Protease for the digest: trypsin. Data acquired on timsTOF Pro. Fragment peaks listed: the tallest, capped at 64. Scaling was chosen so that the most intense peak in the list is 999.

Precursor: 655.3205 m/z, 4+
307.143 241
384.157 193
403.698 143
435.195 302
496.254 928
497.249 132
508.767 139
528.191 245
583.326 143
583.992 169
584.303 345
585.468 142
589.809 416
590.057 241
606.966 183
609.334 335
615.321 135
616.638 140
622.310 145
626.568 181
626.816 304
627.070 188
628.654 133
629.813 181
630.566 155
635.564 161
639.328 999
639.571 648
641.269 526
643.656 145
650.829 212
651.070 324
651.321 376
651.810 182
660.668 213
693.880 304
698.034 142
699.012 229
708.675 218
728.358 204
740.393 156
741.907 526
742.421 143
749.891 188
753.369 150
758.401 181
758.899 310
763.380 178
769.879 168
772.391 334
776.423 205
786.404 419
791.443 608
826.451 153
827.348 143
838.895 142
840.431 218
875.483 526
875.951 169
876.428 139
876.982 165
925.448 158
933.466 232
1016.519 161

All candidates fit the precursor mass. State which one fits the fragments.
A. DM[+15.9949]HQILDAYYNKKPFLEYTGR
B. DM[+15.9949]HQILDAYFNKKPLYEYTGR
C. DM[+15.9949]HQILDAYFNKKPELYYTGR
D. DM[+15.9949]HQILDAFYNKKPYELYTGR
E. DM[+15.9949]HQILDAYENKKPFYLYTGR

Candidate E: DM[+15.9949]HQILDAYENKKPFYLYTGR. How many b and y ions match? 7 for A, 7 for B, 8 for C, 7 for D and 12 for E.

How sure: 99%
Assigned peaks: [(435.195, "b7^2+"), (496.254, "y4"), (508.767, "y8^2+"), (528.191, "b4"), (589.809, "y19^4+"), (590.057, "y19^4+ 13C"), (609.334, "y5"), (622.310, "y15^3+"), (626.568, "y20^4+"), (626.816, "y20^4+ 13C"), (627.070, "y20^4+ 13C2"), (641.269, "b5"), (650.829, "parent-18^4+"), (651.070, "parent-17^4+"), (651.321, "parent-17^4+ 13C"), (693.880, "y11^2+"), (740.393, "y18^3+"), (749.891, "y12-17^2+"), (758.401, "y12^2+"), (758.899, "y12^2+ 13C"), (772.391, "y6"), (1016.519, "y8")]